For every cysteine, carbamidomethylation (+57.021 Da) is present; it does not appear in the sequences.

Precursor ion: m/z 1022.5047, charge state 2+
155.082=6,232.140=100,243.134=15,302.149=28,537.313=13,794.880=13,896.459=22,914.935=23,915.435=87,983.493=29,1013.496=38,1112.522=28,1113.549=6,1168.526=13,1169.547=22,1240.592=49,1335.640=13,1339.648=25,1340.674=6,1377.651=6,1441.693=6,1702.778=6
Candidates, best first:
1) ELVDFTVQESPFDRFSK: 0.99
Modifications: none
Cleavages seen: 8 of 16
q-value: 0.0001
Species: Pseudomonas putida
Neutral mass: 2042.995 Da
Stretches of unproven order: E1-L2, D4-T6, P11-D13, R14-K17
Assigned peaks:
915.435: b8-NH3
1240.592: y10
1013.496: precursor-H2O^2
983.493: y8
1112.522: y9
1339.648: y11
896.459: y7
243.134: b2
537.313: y4
1702.778: y14

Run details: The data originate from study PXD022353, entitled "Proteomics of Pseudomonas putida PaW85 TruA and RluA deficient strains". The biological source of the sample is Pseudomonas putida KT2440. Recorded for this sample: strain: PaW85 (KT2440 isogenic); material: whole cells; genotype: truA deletion; medium: M9 glucose + casamino acids; time: mid-log phase. Digest: trypsin. Instrument used: LTQ Orbitrap XL.